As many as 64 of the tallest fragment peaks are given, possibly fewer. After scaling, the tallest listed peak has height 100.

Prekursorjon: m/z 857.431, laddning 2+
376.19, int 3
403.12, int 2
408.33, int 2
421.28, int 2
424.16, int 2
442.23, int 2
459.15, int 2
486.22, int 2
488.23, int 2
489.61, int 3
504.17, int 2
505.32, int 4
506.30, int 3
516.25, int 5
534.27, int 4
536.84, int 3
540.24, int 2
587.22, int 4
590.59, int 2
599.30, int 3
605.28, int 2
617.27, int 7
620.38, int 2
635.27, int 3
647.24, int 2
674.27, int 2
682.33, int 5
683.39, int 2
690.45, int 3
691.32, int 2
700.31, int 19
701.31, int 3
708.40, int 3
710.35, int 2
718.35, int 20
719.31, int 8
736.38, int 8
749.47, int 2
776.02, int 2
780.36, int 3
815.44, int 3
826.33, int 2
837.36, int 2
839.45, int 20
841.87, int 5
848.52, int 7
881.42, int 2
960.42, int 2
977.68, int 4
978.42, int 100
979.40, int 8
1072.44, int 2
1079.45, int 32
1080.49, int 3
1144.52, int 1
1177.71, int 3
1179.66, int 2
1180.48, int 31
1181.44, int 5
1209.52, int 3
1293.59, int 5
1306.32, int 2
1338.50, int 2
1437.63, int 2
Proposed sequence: YLGSLTTPTC[Carbamidomethyl]DEK[TMT6plex]
ID confidence: 99%
Modifications: carbamidomethylation on C10 and a TMT 6/10/11-plex tag on K13; Chemical formula: C71[13C]4H121N16[15N]O26S; Monoisotopic mass: 1712.8494 Da; Explained intensity: 67%; Bond coverage: 9 of 12; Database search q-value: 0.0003; Taxon: Homo sapiens; Precursor neutral mass: 1712.847 Da; Stretches of unproven order: Y1-S4
Ion assignments: 376.19 [y1]; 505.32 [y2]; 620.38 [y3]; 780.36 [y4]; 881.42 [y5]; 978.42 [y6]; 1079.45 [y7]; 540.24 [y7^2]; 1180.48 [y8]; 1293.59 [y9]; 647.24 [y9^2]; 421.28 [b4]; 534.27 [b5]; 635.27 [b6]; 736.38 [b7]; 1209.52 [b11]; 1338.50 [b12]; 960.42 [y6-18]; 403.12 [b4-18]; 516.25 [b5-18]; 617.27 [b6-18]; 718.35 [b7-18]; 815.44 [b8-18]; 708.40 [a7]; 848.52 [p-18^2]; 979.40 [y6 M+1]; 1080.49 [y7 M+1]

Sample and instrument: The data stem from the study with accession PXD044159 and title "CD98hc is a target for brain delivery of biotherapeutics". Sample source (organism): Homo sapiens. Digestion was done with trypsin. Tandem mass spectra were obtained on Orbitrap Fusion by means of CID fragmentation. Fragment m/z values are accurate only to about 0.5.